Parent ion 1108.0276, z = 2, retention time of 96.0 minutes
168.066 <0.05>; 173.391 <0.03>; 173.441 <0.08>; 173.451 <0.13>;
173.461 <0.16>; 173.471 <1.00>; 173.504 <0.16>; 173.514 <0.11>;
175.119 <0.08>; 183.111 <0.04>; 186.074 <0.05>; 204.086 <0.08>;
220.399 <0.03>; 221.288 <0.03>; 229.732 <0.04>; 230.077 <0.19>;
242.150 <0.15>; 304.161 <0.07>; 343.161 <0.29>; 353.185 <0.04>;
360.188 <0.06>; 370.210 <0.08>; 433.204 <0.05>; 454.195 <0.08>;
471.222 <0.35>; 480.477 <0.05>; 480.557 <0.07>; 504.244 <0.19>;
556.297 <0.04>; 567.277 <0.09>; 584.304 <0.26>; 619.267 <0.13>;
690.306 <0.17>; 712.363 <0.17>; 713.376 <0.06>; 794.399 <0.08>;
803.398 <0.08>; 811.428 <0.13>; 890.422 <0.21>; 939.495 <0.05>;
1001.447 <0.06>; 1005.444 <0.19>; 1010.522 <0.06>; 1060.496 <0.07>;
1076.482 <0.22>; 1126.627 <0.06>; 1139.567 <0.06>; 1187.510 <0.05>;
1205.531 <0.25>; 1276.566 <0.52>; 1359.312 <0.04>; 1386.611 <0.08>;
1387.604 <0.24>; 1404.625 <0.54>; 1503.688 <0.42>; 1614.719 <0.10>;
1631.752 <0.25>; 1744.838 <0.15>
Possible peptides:
1. NDLQLQVQAEADSLADAEER | near certain
PTMs: none; Molecular formula: C90H147N27O38; Precursor error: +0.3 ppm; Matched intensity: 70%; Cleavages seen: 18 of 19
Ions assigned: y1 = 175.119, y2 = 304.161, y3 = 433.204, y4 = 504.244, y5 = 619.267, y6 = 690.306, y7 = 803.398, y8 = 890.422, y9 = 1005.444, y10 = 1076.482, y11 = 1205.531, y12 = 1276.566, y13 = 1404.625, y14 = 1503.688, y15 = 1631.752, y16 = 1744.838, b2 = 230.077, b3 = 343.161, b4 = 471.222, b5 = 584.304, b6 = 712.363, b7 = 811.428, b8 = 939.495, b9 = 1010.522, b10 = 1139.567, y11-18 = 1187.510, y13-18 = 1386.611, y13-17 = 1387.604, y15-17 = 1614.719, b4-17 = 454.195, b5-17 = 567.277, b7-17 = 794.399, internal-LQ = 242.150, internal-QLQ = 370.210

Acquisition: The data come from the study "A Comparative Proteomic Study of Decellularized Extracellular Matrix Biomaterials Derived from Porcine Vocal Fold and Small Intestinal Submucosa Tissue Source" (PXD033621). Sample species: Sus scrofa. Conditions of this sample: material: vocal fold; treatment: native (not decellularized). The peptides come from proteins digested with trypsin. Spectra from Orbitrap Fusion.